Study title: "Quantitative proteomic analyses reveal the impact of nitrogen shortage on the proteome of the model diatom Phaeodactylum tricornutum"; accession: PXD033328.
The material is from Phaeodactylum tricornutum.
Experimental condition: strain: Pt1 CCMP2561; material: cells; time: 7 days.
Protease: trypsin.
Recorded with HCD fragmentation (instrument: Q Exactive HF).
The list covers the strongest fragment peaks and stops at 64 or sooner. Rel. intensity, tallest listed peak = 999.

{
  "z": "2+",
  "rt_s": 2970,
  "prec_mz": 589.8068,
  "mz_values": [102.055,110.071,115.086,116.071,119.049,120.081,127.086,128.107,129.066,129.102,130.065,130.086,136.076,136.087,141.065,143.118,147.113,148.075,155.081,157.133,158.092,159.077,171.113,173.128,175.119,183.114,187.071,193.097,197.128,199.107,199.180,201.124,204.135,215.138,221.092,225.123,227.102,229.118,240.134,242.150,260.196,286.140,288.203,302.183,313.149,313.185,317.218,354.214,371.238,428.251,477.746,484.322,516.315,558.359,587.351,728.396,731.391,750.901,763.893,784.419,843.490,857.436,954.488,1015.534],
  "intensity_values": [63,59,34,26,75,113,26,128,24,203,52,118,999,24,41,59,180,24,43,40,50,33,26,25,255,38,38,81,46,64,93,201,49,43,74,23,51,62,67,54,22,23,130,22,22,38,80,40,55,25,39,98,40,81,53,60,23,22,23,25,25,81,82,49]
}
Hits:
- YGDDGILQAVK - confident
Mods: none
Theoretical neutral mass: 1177.5979 Da
Precursor error: +1.0 ppm
Explained intensity: 41%
Bond coverage: 6 of 10
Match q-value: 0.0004
From protein: Iron starvation induced protein (ISIP2A, B7FYL2)
Protein positions: 246-256
Organism: Phaeodactylum tricornutum
Peaks accounted for: 136.076 immonium Y, 129.102 y1-H2O, 147.113 y1, 130.086 y1-NH3, 193.097 a2, 558.359 y5, 317.218 y3, 221.092 b2, 1015.534 y10, 313.185 internal-LQA, 843.490 y8, 428.251 y4-NH3, 286.140 internal-DGI